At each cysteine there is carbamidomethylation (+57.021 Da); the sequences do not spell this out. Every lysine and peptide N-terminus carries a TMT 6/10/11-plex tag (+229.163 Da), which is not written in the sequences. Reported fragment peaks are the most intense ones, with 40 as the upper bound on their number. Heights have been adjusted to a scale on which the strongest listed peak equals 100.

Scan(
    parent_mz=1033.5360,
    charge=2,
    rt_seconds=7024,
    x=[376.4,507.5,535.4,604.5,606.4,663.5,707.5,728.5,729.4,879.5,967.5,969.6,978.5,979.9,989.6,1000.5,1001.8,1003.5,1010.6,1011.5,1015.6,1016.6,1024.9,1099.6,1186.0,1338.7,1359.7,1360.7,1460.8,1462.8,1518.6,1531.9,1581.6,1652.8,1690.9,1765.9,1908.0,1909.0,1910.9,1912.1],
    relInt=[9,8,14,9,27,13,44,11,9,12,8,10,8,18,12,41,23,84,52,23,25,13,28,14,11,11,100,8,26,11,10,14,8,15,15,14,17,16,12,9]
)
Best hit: ASFATPYGYAMETAK
How sure: 99%
Calculated monoisotopic mass: 2065.0596 Da; Explained intensity: 43%; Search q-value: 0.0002; Taxon: Homo sapiens
Identified fragments: 376.4 -> y1; 507.5 -> a3; 535.4 -> b3; 606.4 -> b4; 707.5 -> b5; 879.5 -> y6; 967.5 -> b7; 1024.9 -> precursor-H2O++; 1099.6 -> y8; 1359.7 -> y10; 1360.7 -> y10 isotope; 1460.8 -> y11; 1518.6 -> b12; 1531.9 -> y12; 1690.9 -> b14; 1765.9 -> y14

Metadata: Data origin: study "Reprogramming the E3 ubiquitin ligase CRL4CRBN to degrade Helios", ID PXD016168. The specimen is from Homo sapiens. Sample conditions: run type: fraction series; strain: Jurkat; material: cells; health: T-cell acute lymphoblastic leukemia cell line; time: 4 hours; tmt channels: vehicle (DMSO) x3, ALV1 1 µM, ALV2 1 µM; fraction: 23. Protein cleavage by trypsin. Precursors were fragmented using CID; instrument: Orbitrap Fusion Lumos. Expect fragment mass errors of up to 0.5 m/z.